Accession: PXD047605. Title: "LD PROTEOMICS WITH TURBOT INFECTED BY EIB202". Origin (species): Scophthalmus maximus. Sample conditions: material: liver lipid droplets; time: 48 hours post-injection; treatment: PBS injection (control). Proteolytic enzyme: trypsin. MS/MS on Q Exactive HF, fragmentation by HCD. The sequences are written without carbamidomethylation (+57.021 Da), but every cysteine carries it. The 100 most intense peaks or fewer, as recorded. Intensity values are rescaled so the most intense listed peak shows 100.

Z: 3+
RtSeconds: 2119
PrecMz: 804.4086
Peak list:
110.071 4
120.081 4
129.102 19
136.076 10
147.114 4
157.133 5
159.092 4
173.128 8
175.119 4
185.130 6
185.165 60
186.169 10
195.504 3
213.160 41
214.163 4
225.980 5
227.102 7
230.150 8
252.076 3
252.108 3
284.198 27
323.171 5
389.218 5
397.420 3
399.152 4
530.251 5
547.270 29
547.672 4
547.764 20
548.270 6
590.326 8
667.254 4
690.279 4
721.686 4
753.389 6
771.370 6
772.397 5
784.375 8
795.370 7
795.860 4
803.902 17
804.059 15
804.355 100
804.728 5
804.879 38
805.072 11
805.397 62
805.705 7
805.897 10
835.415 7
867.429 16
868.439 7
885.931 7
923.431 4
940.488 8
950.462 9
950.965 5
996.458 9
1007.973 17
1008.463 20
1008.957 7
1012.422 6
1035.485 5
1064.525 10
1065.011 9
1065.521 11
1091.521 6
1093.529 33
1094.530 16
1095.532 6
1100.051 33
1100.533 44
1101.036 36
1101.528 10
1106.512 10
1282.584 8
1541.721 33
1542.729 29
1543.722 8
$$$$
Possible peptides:
- VIALDETKPYSTPENYTNVTR: 0.99
Chemical formula: C106H167N27O37; Mass error: +1.0 ppm; Share of listed intensity explained: 46%; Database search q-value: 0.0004; Measured neutral mass: 2410.204 Da; Specificity: one end was not made by the enzyme
Fragment matches: y1 +R = 175.119 | y5 = 590.326 | y6 +Y = 753.389 | y7 +N = 867.429 | y8 +E = 996.458 | y9 +P = 1093.529 | y9²⁺ = 547.270 | y13 = 1541.721 | y13²⁺ = 771.370 | y14²⁺ +K = 835.415 | y15²⁺ +T = 885.931 | y16²⁺ +E = 950.462 | y17²⁺ +D = 1007.973 | y18²⁺ +L = 1064.525 | y19²⁺ +A = 1100.051 | b2 +VI = 213.160 | b3 +A = 284.198 | y19-NH3²⁺ = 1091.521 | a2 = 185.165 | int. IA-CO = 157.133 | int. IA = 185.130 | int. PE = 227.102 | int. TK = 230.150 | int. KPY = 389.218 | Imm-Y = 136.076 | a2 isotope = 186.169 | b2 isotope = 214.163 | y7 isotope = 868.439 | y16²⁺ isotope = 950.965 | y9 isotope = 1094.530 | y9 2nd isotope = 1095.532 | y13 isotope = 1542.729 | y13 2nd isotope = 1543.722